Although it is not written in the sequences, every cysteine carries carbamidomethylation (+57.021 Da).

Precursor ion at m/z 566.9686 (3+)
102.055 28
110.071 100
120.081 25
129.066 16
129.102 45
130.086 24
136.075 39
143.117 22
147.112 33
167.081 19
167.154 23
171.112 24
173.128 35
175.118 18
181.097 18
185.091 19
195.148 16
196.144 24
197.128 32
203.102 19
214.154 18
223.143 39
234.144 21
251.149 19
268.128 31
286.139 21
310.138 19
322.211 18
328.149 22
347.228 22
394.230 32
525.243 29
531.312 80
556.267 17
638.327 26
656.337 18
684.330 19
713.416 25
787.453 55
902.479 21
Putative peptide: QIAENAGLDPTEILSK
Posterior probability: 90%
Could also be: nothing close
Mods: none
Calculated monoisotopic mass: 1697.8836 Da
Precursor error: +0.2 ppm
Bonds covered: 7 of 15
Source protein: T-complex protein 1 subunit theta (bma-cct-8, A0A0J9Y538)
Protein positions: 451-466
Residues the ladder does not order: Q1-N5, A6-G7, P10-I13
Ion assignments:
102.055 imm E
129.102 y1-H2O
130.086 y1-NH3
147.112 y1
214.154 a2
234.144 y2
286.139 internal-GLD
310.138 internal-PTE-H2O
328.149 internal-PTE
347.228 y3
394.230 y7++
556.267 b5
656.337 a7
684.330 b7
787.453 y7
902.479 y8

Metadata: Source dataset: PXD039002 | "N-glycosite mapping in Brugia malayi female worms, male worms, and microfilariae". Sample: Brugia malayi. Experimental condition: material: microfilariae; time: microfilariae; treatment: PNGase F deglycosylation in 18O water; extract: total tryptic peptides (no enrichment). The protease here was trypsin. MS instrument: Q Exactive | fragmentation: HCD.